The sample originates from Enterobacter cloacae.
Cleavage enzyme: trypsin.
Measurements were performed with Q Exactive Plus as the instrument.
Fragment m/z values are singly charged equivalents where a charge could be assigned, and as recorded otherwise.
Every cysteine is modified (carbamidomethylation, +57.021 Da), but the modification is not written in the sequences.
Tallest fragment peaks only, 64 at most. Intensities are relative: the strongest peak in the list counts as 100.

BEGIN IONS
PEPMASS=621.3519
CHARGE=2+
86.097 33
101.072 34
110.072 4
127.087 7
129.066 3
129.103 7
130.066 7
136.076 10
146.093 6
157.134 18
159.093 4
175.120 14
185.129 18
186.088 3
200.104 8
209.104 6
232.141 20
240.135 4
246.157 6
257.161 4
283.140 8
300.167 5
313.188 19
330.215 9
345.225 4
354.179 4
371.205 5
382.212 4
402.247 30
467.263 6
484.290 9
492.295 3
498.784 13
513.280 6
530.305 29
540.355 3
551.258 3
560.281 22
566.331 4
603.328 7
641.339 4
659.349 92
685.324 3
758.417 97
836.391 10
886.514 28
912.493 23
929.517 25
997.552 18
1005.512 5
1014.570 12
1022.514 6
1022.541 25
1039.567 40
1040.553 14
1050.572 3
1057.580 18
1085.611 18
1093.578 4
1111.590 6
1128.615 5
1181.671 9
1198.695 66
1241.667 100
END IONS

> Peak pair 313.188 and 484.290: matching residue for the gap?
Observed difference: 171.102. Matching residue: lysine (K) with carbamylation. Residue mass: 171.101.

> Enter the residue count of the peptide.
Residues: 11.

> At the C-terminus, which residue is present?
Arginine, symbol R.

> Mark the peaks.
immonium L/I: 86.097
immonium Q: 101.072
a2: 157.134
y1: 175.120
b2: 185.129
int QG: 186.088
int AQ: 200.104
y2: 232.141
int QK[Carbamyl]: 300.167
b3: 313.188
y3: 345.225
int AQK[Carbamyl]: 371.205
y4: 402.247
b4-NH3: 467.263
b4: 484.290
y5-NH3: 513.280
y5: 530.305
b5-NH3: 566.331
y6-H2O: 641.339
y6: 659.349
y7: 758.417
y8-NH3: 912.493
y8: 929.517
y9-H2O: 1039.567
y9-NH3: 1040.553
y9: 1057.580
y10-NH3: 1111.590
y10: 1128.615

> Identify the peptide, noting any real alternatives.
IAQK[Carbamyl]VEQGLGR (90%)

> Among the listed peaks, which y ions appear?
y1, y2, y3, y4, y5, y6, y7, y8, y9 and y10.

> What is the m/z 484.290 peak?
Peak at m/z 484.290, assigned b4: the first 4 residues (IAQK), charge 1+.

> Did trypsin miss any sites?
None.